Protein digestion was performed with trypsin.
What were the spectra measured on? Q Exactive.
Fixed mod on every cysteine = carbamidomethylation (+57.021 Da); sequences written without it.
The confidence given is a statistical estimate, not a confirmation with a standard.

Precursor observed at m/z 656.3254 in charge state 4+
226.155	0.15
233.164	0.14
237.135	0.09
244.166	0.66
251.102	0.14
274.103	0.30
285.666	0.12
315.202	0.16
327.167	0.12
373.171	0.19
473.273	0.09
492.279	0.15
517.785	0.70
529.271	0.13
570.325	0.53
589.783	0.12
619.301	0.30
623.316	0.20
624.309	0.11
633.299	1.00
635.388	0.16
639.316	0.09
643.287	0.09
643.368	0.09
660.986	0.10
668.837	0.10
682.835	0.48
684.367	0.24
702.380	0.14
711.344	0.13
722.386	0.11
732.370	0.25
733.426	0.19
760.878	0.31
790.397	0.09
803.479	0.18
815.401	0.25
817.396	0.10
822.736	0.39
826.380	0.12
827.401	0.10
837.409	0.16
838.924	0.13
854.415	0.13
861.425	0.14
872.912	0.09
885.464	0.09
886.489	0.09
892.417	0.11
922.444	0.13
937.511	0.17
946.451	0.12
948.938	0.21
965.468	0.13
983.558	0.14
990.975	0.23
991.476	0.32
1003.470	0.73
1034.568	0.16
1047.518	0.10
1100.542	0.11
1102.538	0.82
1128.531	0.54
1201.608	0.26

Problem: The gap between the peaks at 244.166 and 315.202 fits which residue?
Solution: They sit 71.036 apart, and that matches alanine (A) (residue mass 71.037).

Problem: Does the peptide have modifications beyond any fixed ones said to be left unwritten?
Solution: No.

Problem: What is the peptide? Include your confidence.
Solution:
- GVSGEVLHVDAGYHVVGMMNPSAAPK (confidence 99%)

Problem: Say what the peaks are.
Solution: y(2) +PK = 244.166; y(3) +A = 315.202; y(5) +SA = 473.273; y(6) +P = 570.325; y(6)^2 = 285.666; y(7) +N = 684.367; y(8) +M = 815.401; y(9) +M = 946.451; y(10) +G = 1003.470; y(11) +V = 1102.538; y(12) +V = 1201.608; y(17)^2 = 872.912; y(18)^2 +V = 922.444; y(19)^2 +H = 990.975; y(19)^3 = 660.986; y(20)^2 +L = 1047.518; y(24)^3 = 822.736; b(14)^2 = 711.344; b(15)^2 +V = 760.878; b(17)^2 +VG = 838.924; y(2)-H2O = 226.155; internal HV = 237.135; internal SGE = 274.103; internal PSAA = 327.167; internal VSGE = 373.171; y(19)^2+i = 991.476